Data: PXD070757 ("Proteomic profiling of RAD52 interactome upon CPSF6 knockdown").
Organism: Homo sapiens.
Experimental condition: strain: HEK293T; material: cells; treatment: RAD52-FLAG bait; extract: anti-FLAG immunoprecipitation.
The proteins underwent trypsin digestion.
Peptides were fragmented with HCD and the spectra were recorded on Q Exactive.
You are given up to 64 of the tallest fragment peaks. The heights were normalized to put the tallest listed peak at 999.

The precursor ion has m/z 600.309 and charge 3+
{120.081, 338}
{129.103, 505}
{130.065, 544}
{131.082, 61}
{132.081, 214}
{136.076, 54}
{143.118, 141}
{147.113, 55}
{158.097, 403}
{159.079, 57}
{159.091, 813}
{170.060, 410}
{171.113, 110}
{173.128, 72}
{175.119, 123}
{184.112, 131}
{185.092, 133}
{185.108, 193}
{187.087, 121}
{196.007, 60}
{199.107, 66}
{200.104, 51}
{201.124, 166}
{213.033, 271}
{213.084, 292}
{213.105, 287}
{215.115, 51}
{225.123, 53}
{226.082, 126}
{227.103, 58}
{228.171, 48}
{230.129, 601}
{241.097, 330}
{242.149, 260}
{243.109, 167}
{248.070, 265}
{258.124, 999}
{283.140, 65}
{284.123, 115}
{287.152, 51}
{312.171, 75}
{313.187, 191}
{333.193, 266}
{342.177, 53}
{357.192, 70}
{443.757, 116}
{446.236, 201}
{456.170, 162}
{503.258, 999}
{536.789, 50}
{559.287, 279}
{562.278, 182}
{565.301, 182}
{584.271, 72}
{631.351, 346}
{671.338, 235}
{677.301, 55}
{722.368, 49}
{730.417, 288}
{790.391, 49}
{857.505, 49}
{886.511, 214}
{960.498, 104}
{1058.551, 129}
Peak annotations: 175.119 (y(1) +R) | 446.236 (y(4) +PSS) | 631.351 (y(5) +K(cam)) | 730.417 (y(6) +V) | 886.511 (y(8) +GV) | 443.757 (y(8)++) | 1058.551 (y(10) +GD) | 565.301 (y(11)++ +A) | 671.338 (y(13)++ +PD) | 258.124 (b(2) +WA) | 357.192 (b(3) +V) | 230.129 (a(2)) | 284.123 (internal-PDA) | 456.170 (internal-PDAGD) | 159.091 (imm(W))
Candidate: WAVTPDAGDGVVK(cam)PSSR
Certainty: 0.65
Observed mass: 1797.905 Da